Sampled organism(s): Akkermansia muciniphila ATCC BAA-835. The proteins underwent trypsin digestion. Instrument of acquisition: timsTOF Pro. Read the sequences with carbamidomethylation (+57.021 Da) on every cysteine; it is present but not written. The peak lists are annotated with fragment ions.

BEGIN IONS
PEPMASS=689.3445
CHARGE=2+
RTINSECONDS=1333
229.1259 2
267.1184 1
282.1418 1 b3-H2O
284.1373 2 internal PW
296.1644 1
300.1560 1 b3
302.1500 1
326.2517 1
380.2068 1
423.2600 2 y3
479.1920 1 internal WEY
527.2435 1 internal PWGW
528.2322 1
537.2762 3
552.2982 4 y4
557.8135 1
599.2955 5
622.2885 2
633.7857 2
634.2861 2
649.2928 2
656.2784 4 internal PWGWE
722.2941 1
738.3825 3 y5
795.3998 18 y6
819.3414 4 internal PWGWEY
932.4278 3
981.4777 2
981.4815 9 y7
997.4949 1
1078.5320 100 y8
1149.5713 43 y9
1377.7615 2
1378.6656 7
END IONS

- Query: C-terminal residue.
  Lysine, written K.

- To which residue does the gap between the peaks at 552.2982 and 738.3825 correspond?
  The residue matching the gap of 186.0843 is tryptophan (W), residue mass 186.0793.

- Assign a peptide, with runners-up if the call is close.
  EVAPWGWEYLK (confidence 99%)

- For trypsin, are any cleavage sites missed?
  None.